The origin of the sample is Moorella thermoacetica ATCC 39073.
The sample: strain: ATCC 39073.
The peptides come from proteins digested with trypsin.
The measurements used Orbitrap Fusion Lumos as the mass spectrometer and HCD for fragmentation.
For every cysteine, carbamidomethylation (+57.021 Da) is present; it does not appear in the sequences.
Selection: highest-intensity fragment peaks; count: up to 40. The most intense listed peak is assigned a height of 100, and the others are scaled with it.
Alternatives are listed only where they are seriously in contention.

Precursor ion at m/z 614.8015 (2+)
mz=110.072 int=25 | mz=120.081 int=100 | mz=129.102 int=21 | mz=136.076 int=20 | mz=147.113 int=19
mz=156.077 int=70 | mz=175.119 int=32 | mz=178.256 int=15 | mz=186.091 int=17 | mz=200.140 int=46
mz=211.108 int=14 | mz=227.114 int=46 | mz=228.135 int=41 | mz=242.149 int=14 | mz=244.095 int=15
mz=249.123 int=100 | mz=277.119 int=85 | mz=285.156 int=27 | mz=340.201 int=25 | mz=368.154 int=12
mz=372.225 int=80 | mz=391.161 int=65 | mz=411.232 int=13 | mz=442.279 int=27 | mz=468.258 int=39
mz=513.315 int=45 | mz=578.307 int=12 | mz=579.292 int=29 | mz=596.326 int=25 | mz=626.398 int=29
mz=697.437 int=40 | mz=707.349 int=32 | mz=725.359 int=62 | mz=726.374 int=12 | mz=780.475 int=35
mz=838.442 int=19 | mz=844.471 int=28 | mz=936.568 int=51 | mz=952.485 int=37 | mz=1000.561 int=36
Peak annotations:
| m/z | ion |
|---|---|
| 156.077 | y1 |
| 227.114 | y2 |
| 340.201 | y3 |
| 411.232 | y4 |
| 468.258 | y5 |
| 725.359 | y7 |
| 838.442 | y8 |
| 952.485 | y9 |
| 277.119 | b2 |
| 391.161 | b3 |
| 579.292 | y6-NH3 |
| 707.349 | y7-H2O |
| 249.123 | a2 |
| 200.140 | int(NI-CO) |
| 228.135 | int(NI) |
| 242.149 | int(GAL) |
| 244.095 | int(EN) |
| 110.072 | immonium H |
| 120.081 | immonium F |
Hits:
1. FENIEQGALAH, probability 0.99
Modified residues: none
Molecular formula: C54H81N15O18
Theoretical neutral mass: 1227.5884 Da
Backbone bonds with an ion: 8 of 10
Specificity: one end was not made by the enzyme
Residues whose order the peaks leave open: F1-E2, E5-Q6